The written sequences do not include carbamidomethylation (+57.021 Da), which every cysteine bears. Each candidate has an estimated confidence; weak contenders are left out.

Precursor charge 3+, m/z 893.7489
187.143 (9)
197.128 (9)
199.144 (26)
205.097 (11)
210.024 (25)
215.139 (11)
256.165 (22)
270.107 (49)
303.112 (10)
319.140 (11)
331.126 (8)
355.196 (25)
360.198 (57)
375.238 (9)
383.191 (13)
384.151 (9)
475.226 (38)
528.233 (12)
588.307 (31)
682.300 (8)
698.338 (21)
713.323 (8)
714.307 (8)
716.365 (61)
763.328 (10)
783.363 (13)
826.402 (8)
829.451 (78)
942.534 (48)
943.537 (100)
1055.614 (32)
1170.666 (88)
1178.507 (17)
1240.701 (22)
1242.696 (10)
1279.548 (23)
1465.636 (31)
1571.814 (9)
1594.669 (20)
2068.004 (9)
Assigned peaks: y5 at 682.300; y6 +T at 783.363; y10 at 1178.507; y11 +T at 1279.548; y12 +W at 1465.636; y13 +E at 1594.669; b2 +VV at 199.144; b3 +G at 256.165
Sequences that fit:
1) VVGFNPGDISVEWTSNGHTEENYK, probability 90%
Precursor error: -0.0 ppm
Matched intensity: 16%
Cleavages seen: 8 of 23
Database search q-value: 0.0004
Precursor neutral mass: 2678.225 Da
Termini: one end was not made by the enzyme
Residues whose order the peaks leave open: F4-V11, S15-H18, E20-K24

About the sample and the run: Taxonomy: Mus musculus. The sample: strain: C57BL/6J; material: testis; time: 8 weeks of age; extract: calmodulin immunoprecipitation eluate. Proteins were digested with trypsin. Spectra were acquired on Q Exactive HF. Processing: isotope clusters collapsed and converted to charge 1; other peaks left as measured.